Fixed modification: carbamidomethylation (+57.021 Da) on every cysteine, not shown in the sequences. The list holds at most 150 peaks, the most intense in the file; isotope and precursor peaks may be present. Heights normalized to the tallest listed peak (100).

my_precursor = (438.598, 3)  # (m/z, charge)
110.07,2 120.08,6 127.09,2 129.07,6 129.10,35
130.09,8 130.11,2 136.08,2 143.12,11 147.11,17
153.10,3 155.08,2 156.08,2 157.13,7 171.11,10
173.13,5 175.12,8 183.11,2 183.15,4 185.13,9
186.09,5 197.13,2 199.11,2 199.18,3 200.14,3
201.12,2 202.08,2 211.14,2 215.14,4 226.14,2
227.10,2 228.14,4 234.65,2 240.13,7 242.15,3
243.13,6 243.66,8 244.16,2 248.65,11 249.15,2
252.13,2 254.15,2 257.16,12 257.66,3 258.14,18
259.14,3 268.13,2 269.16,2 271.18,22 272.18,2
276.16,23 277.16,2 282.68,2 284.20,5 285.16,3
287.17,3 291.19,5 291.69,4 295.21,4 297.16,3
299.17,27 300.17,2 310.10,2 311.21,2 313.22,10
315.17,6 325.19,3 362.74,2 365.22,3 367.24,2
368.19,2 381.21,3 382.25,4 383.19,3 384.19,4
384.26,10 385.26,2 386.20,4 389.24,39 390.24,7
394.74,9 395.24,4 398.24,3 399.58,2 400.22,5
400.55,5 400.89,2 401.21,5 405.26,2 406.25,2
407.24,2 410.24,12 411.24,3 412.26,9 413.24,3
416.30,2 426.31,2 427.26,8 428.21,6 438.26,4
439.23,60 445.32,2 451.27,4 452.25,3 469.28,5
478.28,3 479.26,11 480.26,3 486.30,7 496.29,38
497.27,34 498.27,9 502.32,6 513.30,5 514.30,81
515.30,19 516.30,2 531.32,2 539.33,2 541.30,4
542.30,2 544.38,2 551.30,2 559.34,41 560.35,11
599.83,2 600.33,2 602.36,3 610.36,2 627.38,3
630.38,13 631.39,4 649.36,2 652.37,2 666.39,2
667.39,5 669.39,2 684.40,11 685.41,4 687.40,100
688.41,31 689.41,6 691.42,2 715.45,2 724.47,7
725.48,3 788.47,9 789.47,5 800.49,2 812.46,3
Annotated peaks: y1 at 147.11, y2 at 276.16, y3 at 389.24, y4 at 502.32, y5 at 559.34, y6 at 630.38, y7 at 687.40, y8 at 800.49, b2 at 200.14, b3 at 313.22, b4 at 427.26, b5 at 514.30, b6 at 627.38, b7 at 684.40, b9 at 812.46, y1-H2O at 129.10, y1-NH3 at 130.09, y2-H2O at 258.14, y7-H2O at 669.39, b2-NH3 at 183.11, b3-H2O at 295.21, b4-NH3 at 410.24, b5-H2O at 496.29, b5-NH3 at 497.27, b5-H2O²⁺ at 248.65, b6-NH3 at 610.36, b7-H2O at 666.39, a5 at 486.30, GA internal at 129.07, LG-CO internal at 143.12, AI-CO internal at 157.13, LG internal at 171.11, SL-CO internal at 173.13, AI internal at 185.13, GAG internal at 186.09, SL internal at 201.12, NS internal at 202.08, IE-CO internal at 215.14, IN internal at 228.14, LGA internal at 242.15, IE internal at 243.13, GII internal at 284.20, INS-H2O internal at 297.16, AIN internal at 299.17, INS internal at 315.17, GIIE internal at 413.24, y1-H2O iso1 at 130.11, b5-H2O²⁺ iso1 at 249.15, y2 iso1 at 277.16, AIN internal iso1 at 300.17, y3 iso1 at 390.24, b4-NH3 iso1 at 411.24, b5-NH3 iso1 at 498.27, b5 iso1 at 515.30, b5 iso2 at 516.30, y5 iso1 at 560.35, y6 iso1 at 631.39, b7 iso1 at 685.41, y7 iso1 at 688.41, y7 iso2 at 689.41
Potential peptides:
* KAINSLGAGIIEK	0.99
Molecular formula: C58H104N16O18
Monoisotopic mass: 1312.7715 Da
Explained intensity: 66%
Residues the ladder does not order: K1-A2

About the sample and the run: Fragmentation mode: HCD. Source: synthetic peptides.